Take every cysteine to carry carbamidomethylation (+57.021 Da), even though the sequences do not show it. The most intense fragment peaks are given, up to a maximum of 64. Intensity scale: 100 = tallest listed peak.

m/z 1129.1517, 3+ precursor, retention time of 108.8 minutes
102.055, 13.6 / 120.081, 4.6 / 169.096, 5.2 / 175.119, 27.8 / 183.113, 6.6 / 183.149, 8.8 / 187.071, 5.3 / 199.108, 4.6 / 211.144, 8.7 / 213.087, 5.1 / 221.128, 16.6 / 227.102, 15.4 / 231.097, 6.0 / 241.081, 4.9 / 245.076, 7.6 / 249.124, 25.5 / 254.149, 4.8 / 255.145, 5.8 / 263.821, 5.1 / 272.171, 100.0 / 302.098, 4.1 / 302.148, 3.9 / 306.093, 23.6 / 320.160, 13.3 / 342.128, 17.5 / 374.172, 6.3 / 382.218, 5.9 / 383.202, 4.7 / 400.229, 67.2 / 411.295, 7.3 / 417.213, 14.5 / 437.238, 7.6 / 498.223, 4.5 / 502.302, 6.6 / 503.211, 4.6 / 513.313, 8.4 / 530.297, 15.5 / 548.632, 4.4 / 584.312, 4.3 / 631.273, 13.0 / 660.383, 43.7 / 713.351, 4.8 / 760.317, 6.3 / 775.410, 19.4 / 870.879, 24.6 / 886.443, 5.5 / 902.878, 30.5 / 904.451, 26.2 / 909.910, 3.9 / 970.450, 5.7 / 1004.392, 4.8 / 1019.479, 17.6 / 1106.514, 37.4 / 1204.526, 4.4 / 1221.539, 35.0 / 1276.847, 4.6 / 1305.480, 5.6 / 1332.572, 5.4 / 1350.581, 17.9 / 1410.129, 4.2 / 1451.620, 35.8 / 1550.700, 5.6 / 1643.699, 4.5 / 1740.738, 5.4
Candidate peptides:
#1 TFAPLPEFEQ(+0.98)EEDDGEVTEDSDEDFIQPR 55%
#2 TFAPLPEFEQEEDDGEVTEDSDEDFIQPR isolated at M+1 40%
The 1 Da shift has two readings: isotope or deamidation.
From protein: E3 ubiquitin-protein ligase TRIM33 (TRIM33, Q9UPN9); Residues: 1085-1113; Neutral mass: 3384.433 Da
Matched peaks, assuming the first: E immonium (102.055), F immonium (120.081), int(AP) (169.096), y1 (175.119), int(PL-CO) (183.149), int(GE) (187.071), int(PE-CO) (199.108), int(PL) (211.144), int(TE-H2O) (213.087), a2 (221.128), int(PE) (227.102), int(TE) (231.097), int(ED) (245.076), b2 (249.124), y2-NH3 (255.145), y2 (272.171), int(DGE) (302.098), b3-H2O (302.148), b3 (320.160), int(PEF) (374.172), y3-H2O (382.218), y3-NH3 (383.202), y3 (400.229), b4 (417.213), int(PLPE) (437.238), a5 (502.302), int(PEFE) (503.211), y4 (513.313), b5 (530.297), int(PLPEF) (584.312), y5 (660.383), int(PLPEFE) (713.351), y6 (775.410), y7-H2O (886.443), y7 (904.451), y8 (1019.479), y9 (1106.514), y10 (1221.539), y11-H2O (1332.572), y11 (1350.581), y12 (1451.620), y13 (1550.700)

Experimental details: Sample: Homo sapiens. Experimental condition: material: T lymphocyte nuclei; extract: TiO2 phosphopeptide enrichment; silac mix: resting vs IL-2 stimulated 5 min. The proteins were cleaved with trypsin. Fragmentation was done with HCD.